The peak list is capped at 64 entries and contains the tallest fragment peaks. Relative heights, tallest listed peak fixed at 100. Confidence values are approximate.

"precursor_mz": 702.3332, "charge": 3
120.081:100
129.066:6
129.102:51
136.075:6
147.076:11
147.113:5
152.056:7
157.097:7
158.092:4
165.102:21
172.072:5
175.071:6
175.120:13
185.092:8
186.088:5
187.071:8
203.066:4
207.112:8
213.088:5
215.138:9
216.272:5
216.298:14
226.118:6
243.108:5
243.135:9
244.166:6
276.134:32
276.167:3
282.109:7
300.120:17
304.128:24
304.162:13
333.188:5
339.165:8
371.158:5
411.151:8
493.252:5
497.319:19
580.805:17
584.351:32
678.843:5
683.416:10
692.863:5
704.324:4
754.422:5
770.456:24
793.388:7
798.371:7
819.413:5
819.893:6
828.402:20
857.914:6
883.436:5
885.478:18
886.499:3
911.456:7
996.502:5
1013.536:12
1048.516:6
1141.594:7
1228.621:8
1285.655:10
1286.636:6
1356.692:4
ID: SSFQPSDAGSQQDSVSPRPK (0.99)
Error: -2.1 ppm | Bond coverage: 14 of 19 | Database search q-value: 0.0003 | Source protein: Tricalbin (AA0117_g7350, A0A4V1WRF6) | Protein positions: 1450-1469 | Precursor neutral mass: 2103.978 Da
Ion assignments:
- imm(F), 120.08
- y1-H2O, 129.10
- y5, 584.35
- internal FQ, 276.13
- y7, 770.46
- b3-H2O, 304.13
- y16^2, 828.40
- y4, 497.32
- y8, 885.48
- internal PSD, 300.12
- y9, 1013.54
- a2, 147.08
- y6, 683.42
- y12, 1285.66
- y11, 1228.62
- internal DA, 187.07
- internal PS, 185.09
- internal PS-CO, 157.10
- internal PSD-H2O, 282.11
- y10, 1141.59
- internal QP, 226.12
- b2, 175.07
- y2, 244.17
- y16-NH3^2, 819.89
- internal AG, 129.07
- internal PSDA, 371.16
- y1, 147.11
- y9-NH3, 996.50
- y13^2, 678.84
- internal SD, 203.07
- y13, 1356.69

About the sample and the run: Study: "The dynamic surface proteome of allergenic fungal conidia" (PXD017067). The sample: organism: Alternaria alternata; material: resting conidia. Proteolytic enzyme: trypsin. Run on Q Exactive.